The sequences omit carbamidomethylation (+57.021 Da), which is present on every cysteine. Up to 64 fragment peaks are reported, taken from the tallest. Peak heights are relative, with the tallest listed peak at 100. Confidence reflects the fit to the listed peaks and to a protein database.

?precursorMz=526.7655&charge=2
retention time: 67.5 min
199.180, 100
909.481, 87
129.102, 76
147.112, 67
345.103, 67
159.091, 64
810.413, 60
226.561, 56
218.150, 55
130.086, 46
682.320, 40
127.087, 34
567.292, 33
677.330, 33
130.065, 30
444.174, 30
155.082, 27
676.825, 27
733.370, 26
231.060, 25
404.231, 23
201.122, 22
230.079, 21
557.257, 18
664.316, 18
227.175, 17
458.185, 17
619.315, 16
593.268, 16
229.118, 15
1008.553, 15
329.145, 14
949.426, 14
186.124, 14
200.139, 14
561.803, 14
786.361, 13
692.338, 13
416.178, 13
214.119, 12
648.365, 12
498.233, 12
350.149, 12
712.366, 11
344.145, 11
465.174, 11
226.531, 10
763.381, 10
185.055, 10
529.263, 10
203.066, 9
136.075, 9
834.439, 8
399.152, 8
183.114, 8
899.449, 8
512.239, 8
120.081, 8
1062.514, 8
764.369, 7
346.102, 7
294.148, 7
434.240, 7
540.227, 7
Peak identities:
y1 147.112
y2 294.148
y4 498.233
y6 712.366
b2 155.082
y1-H2O 129.102
y1-NH3 130.086
y4-CH4SO 434.240
y6-CH4SO 648.365
a2 127.087
immonium F 120.081
immonium W 159.091
Best candidate: GPWTIGFM[+15.9949]K, probability 75%

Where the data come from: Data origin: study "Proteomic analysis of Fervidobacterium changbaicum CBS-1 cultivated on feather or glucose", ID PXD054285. In terms of species, the sample is from Fervidobacterium changbaicum. Sample conditions: strain: CBS-1; genome: CP026721. enzyme=trypsin. The measurements were made on Orbitrap Exploris 480.